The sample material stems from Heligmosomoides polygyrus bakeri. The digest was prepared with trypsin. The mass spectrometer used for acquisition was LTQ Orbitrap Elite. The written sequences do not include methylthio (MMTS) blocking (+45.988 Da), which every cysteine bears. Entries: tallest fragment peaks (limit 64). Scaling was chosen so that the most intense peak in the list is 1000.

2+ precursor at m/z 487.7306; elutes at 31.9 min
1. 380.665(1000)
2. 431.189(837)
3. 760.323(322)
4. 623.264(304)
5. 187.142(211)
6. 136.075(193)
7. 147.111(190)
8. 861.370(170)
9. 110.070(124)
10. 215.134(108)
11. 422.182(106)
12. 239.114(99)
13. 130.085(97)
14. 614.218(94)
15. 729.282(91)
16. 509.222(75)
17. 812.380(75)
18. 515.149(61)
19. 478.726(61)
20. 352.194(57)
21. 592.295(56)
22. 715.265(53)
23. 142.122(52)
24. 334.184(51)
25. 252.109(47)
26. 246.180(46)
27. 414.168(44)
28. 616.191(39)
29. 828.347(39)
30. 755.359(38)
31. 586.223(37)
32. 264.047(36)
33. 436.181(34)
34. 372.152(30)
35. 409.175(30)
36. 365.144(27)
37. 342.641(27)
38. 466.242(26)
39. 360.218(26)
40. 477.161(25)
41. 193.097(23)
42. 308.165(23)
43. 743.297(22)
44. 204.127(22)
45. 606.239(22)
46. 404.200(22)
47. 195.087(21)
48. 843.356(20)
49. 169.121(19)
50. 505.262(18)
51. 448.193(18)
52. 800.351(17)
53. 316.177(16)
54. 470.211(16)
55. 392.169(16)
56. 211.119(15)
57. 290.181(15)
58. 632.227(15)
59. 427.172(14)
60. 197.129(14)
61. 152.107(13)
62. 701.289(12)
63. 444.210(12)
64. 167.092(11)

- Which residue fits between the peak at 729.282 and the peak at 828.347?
  The gap comes to 99.065. The residue that fits is valine (V), residue mass 99.068.

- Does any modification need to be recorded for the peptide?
  No, nothing to report.

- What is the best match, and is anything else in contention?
  ITHNCNVK
Posterior probability: 0.99

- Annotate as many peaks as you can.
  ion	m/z
y1+	147.111
y2+	246.180
y4+	509.222
y5+	623.264
y6+	760.323
y6++	380.665
y7+	861.370
y7++	431.189
b3+	352.194
b4+	466.242
b6+	729.282
b6++	365.144
b7+	828.347
y1-NH3+	130.085
y5-NH3+	606.239
y6-NH3+	743.297
y6-NH3++	372.152
y7-H2O+	843.356
y7-H2O++	422.182
b2-H2O+	197.129
b3-H2O+	334.184
a2+	187.142
a6+	701.289
a7+	800.351
precursor-H2O++	478.726
int(TH-CO)	211.119
int(TH)	239.114
int(HN)	252.109
int(NC)	264.047
int(NCNV)	477.161
int(HNCN)	515.149
immonium H	110.070
Probably mixed in: YGYSTAEGK, charge 2, m/z 488.22; its peaks: y5+ 505.262, y6+ 592.295, y7+ 755.359, y8+ 812.380